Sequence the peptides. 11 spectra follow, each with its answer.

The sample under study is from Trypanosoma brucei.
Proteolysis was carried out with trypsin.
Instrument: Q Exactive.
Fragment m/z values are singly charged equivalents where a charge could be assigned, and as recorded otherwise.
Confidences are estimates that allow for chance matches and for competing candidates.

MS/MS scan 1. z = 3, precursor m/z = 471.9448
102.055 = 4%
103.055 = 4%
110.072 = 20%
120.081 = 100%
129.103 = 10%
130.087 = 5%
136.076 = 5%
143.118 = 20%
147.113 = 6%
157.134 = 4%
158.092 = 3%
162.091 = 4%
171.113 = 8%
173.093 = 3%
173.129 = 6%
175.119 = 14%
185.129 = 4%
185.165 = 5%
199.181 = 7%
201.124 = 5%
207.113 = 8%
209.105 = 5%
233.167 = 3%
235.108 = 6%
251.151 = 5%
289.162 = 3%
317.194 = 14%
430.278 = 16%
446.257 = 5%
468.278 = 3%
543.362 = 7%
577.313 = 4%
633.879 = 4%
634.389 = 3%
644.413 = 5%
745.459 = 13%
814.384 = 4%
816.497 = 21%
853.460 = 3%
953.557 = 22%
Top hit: FSLLHATTLLAAR (near certain)
Molecular formula: C65H108N18O17
Protein match: Cell division cycle protein 16, putative (Tb06.4M18.410, Q584U1)
Taxon: Trypanosoma brucei
Residues the ladder does not order: none
Identified fragments:
ion	m/z
Imm-H	110.072
Imm-F	120.081
internal-LA-CO	157.134
y1-NH3	158.092
internal-AT	173.093
internal-SL-CO	173.129
y1	175.119
internal-LA	185.129
internal-SL	201.124
a2	207.113
internal-HA	209.105
b2	235.108
internal-LH	251.151
y3	317.194
y4	430.278
y9-H2O++	468.278
y5	543.362
y12++	633.879
y6	644.413
y7	745.459
y8	816.497
b8-H2O	853.460
y9	953.557

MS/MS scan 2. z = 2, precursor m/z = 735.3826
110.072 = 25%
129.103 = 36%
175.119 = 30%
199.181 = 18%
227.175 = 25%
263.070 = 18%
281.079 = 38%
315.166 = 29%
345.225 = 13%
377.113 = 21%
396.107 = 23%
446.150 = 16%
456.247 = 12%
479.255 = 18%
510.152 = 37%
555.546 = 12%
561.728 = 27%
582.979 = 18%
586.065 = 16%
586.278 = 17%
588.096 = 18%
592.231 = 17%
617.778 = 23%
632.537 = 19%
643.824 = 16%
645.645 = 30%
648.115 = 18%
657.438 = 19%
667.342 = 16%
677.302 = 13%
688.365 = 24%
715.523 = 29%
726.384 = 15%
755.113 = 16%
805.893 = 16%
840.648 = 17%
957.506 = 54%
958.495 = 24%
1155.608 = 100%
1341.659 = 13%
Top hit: KGEPTPVESSVSPR (very likely)
Molecular formula: C62H104N18O23
Protein match: CHAT domain-containing protein (Tb10.70.5860, Q38C46)
Taxon: Trypanosoma brucei
Residues the ladder does not order: G2-E3, P4-T5, P6-P13
Identified fragments:
ion	m/z
y1	175.119
b3	315.166
y9++	479.255
prec-H2O++	726.384
y9	957.506
y11	1155.608
y13	1341.659

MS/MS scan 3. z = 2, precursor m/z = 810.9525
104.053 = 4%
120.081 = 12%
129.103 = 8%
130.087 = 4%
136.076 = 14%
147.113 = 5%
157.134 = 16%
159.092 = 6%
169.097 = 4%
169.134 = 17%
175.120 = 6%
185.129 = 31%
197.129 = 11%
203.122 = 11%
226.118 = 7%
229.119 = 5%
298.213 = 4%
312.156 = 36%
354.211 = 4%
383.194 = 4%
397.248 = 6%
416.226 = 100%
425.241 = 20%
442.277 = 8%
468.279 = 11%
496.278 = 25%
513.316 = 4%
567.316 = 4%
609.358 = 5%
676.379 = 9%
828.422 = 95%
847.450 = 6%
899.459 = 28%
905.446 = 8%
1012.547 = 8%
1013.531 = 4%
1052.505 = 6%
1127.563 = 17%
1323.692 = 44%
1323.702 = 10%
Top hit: AIIPVDLAPLSDPGSR (near certain)
Molecular formula: C72H121N19O23
Protein match: Tetratricopeptide repeat protein (Tb10.70.5350, Q38C06)
Taxon: Trypanosoma brucei
Residues the ladder does not order: A1-I2, P4-V5, P9-D12, P13-S15
Identified fragments:
ion	m/z
a2	157.134
internal-AP	169.097
internal-PV-CO	169.134
y1	175.120
b2	185.129
internal-PV	197.129
internal-DL	229.119
b3	298.213
internal-PVD	312.156
y4	416.226
internal-IPVD	425.241
internal-PVDLA	496.278
b6	609.358
y8	828.422
y9	899.459
y10	1012.547
y11	1127.563
y13	1323.692

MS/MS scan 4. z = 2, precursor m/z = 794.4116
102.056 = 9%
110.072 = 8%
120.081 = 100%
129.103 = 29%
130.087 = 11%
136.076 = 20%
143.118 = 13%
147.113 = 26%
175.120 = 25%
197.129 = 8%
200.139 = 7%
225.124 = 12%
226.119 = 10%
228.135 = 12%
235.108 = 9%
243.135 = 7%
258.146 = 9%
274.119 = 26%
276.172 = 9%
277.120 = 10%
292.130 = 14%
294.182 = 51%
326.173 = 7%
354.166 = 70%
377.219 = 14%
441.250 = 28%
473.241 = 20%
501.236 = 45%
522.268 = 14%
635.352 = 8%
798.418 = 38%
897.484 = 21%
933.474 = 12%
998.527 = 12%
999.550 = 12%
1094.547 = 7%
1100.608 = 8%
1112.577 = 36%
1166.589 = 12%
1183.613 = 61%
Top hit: NLEMTAAEVAQAALR (very likely)
Molecular formula: C66H114N20O23S
Protein match: Doublecortin domain-containing protein (Tb03.3K10.150, Q57V69)
Taxon: Trypanosoma brucei
Residues the ladder does not order: N1-L2, E3-M4, A6-L14
Identified fragments:
ion	m/z
Imm-E	102.056
y1	175.120
a2	200.139
b2	228.135
y10	999.550
y11	1100.608

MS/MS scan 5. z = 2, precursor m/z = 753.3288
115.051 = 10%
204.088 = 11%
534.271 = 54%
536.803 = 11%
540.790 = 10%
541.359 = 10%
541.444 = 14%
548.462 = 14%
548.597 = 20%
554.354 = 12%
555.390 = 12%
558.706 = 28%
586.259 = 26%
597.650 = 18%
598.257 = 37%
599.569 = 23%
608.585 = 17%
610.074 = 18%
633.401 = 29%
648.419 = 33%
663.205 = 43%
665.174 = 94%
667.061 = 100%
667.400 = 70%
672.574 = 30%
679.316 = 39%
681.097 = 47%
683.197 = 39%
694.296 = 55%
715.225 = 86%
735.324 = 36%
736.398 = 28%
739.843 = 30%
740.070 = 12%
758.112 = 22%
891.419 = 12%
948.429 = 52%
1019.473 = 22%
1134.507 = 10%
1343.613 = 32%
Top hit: GGEQDAGGVTSEENR (very likely)
Molecular formula: C57H92N20O28
Protein match: ATP-dependent zinc metallopeptidase, putative (Tb10.61.0110, Q387Q0)
Taxon: Trypanosoma brucei
Residues the ladder does not order: E3-Q4, G8-V9, T10-R15
Identified fragments:
ion	m/z
b2	115.051
y6	735.324
y8	891.419
y9	948.429
y10	1019.473
y11	1134.507

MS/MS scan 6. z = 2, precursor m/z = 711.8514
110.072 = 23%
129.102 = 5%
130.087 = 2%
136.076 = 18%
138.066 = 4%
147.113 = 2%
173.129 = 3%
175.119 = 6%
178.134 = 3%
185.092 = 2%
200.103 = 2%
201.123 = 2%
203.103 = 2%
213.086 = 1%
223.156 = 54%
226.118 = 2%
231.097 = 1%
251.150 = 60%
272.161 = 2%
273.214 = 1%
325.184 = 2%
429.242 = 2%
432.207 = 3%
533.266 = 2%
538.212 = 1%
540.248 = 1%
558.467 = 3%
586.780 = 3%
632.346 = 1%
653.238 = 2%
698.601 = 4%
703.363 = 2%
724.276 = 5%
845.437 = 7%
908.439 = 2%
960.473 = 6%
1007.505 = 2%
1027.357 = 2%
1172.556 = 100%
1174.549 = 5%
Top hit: HLPDDATEQQLR (very likely)
Molecular formula: C59H95N19O22
Protein match: RNA-binding protein, putative (30M24.225, Q586R7)
Taxon: Trypanosoma brucei
Residues the ladder does not order: H1-L2, P3-D4, D5-L11
Identified fragments:
ion	m/z
Imm-H	110.072
y1	175.119
internal-PD-CO	185.092
internal-TE-CO	203.103
internal-PD	213.086
a2	223.156
internal-TE	231.097
b2	251.150
y10++	586.780
y8	960.473
y10	1172.556

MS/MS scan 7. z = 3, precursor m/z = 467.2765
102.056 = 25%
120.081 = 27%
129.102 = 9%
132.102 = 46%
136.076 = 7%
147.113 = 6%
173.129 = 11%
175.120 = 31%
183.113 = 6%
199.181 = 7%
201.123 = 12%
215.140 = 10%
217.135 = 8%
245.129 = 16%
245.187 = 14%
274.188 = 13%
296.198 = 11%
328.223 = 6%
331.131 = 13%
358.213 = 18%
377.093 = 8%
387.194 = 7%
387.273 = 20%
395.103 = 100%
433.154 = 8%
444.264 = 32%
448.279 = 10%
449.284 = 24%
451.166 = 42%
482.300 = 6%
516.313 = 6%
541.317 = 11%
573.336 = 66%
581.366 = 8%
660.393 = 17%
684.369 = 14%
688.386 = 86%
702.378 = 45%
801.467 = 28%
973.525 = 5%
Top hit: VTLLATVEGELVR (near certain)
Molecular formula: C62H110N16O20
Protein match: ADP/ATP translocase (Tb07.5F10.810, Q57UM4)
Taxon: Trypanosoma brucei
Residues the ladder does not order: V1-T2, A5-V7
Identified fragments:
ion	m/z
Imm-E	102.056
a2	173.129
y1	175.120
b2-H2O	183.113
b2	201.123
y2	274.188
b3-H2O	296.198
internal-TLL	328.223
y3	387.273
y4	516.313
y5	573.336
b6-H2O	581.366
y6-H2O	684.369
y6	702.378
y9	973.525

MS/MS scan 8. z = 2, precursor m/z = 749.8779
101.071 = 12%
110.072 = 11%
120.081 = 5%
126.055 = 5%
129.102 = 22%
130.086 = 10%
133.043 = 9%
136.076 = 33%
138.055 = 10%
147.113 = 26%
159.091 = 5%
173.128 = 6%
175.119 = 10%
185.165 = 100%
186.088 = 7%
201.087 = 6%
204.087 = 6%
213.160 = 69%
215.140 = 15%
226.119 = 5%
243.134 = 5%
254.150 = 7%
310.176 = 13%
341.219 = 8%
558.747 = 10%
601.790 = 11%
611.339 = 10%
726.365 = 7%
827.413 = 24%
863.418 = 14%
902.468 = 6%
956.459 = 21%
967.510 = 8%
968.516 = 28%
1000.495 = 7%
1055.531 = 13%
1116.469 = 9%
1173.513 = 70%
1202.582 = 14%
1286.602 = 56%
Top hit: LVLGC(+57.02)ETDSTLYK (near certain)
Molecular formula: C65H107N15O23S
Protein match: Flagellar Member 5 (Tb09.211.4280, Q38D82)
Taxon: Trypanosoma brucei
Residues the ladder does not order: L1-V2, S9-L11
Identified fragments:
ion	m/z
y1-H2O	129.102
y1-NH3	130.086
Imm-C(cam)	133.043
Imm-Y	136.076
y1	147.113
a2	185.165
b2	213.160
internal-TL	215.140
y2	310.176
y9++	558.747
y5	611.339
y6	726.365
y7	827.413
y8	956.459
y10	1173.513
y11	1286.602

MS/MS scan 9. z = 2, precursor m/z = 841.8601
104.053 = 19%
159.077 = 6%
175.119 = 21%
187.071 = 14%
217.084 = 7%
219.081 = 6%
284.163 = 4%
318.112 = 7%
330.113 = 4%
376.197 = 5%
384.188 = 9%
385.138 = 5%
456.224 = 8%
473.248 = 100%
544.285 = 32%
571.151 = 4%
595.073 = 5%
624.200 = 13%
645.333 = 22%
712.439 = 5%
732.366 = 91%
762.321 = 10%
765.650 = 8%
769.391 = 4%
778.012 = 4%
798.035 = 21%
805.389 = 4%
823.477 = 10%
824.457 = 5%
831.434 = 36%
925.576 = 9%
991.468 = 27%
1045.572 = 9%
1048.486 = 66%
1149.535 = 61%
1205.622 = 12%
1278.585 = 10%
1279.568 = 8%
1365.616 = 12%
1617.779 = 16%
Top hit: GEMSETGC(+57.02)VSTAPGGSR (near certain)
Molecular formula: C64H107N21O28S2
Protein match: Ubiquitin-activating enzyme E1, putative (Tb08.26A17.680, Q57XC5)
Taxon: Trypanosoma brucei
Residues the ladder does not order: G1-E2, G14-S16
Identified fragments:
ion	m/z
Imm-M	104.053
a2	159.077
y1	175.119
b2	187.071
internal-SE	217.084
internal-MS	219.081
b3	318.112
y4	376.197
y5-NH3	456.224
y5	473.248
y6	544.285
y7	645.333
y8	732.366
y9	831.434
y10	991.468
y11	1048.486
y12	1149.535
y13	1278.585
y14	1365.616

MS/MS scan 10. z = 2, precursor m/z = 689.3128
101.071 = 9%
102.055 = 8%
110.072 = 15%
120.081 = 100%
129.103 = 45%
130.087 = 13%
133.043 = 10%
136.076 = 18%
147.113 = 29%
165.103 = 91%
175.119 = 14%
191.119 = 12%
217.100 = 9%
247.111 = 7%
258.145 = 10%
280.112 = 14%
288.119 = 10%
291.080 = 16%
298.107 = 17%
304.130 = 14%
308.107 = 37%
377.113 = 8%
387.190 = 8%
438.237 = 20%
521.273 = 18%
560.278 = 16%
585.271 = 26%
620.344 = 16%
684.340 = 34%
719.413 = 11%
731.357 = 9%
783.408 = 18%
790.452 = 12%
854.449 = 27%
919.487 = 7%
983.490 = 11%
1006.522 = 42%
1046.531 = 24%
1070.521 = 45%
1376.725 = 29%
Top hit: FC(+57.02)SEAVVM(+15.99)YQK (near certain)
Molecular formula: C60H92N14O19S2
Protein match: Soluble N-ethylmaleimide sensitive factor (NSF) attachment protein, putative (TB927.1.3110, Q4GYR2)
Taxon: Trypanosoma brucei
Residues the ladder does not order: F1-C2, Y9-Q10
Identified fragments:
ion	m/z
Imm-Q	101.071
Imm-E	102.055
Imm-F	120.081
y1-H2O	129.103
y1-NH3	130.087
Imm-C(cam)	133.043
Imm-Y	136.076
y1	147.113
internal-VM(+15.99)	247.111
y2-NH3	258.145
a2	280.112
internal-SEA	288.119
b2	308.107
internal-C(+57.02)SE	377.113
internal-SEAV	387.190
y3	438.237
y4-CH4SO	521.273
y4	585.271
y5-CH4SO	620.344
y5	684.340
y6-CH4SO	719.413
y6	783.408
y7-CH4SO	790.452
y7	854.449
y8-CH4SO	919.487
y8	983.490
y9-CH4SO	1006.522
y9	1070.521

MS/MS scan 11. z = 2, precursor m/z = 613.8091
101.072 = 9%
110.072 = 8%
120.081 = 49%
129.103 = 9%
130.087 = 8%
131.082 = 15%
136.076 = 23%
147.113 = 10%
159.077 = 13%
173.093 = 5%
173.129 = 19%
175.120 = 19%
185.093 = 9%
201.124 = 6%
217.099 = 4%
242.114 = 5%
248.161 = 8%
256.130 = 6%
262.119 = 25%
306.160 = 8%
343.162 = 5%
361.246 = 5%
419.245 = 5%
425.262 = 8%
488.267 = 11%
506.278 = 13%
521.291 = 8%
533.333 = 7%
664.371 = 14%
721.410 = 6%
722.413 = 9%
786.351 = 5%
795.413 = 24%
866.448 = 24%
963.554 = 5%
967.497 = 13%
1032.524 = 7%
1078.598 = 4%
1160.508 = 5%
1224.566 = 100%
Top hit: SATTAMMTALTK (near certain)
Molecular formula: C50H91N13O18S2
Residues the ladder does not order: S1-A2, T8-A9
Identified fragments:
ion	m/z
y1-H2O	129.103
y1-NH3	130.087
a2	131.082
y1	147.113
b2	159.077
b3-H2O	242.114
y2	248.161
b4-H2O	343.162
y3	361.246
y5	533.333
y6	664.371
y7	795.413
y8	866.448
y9	967.497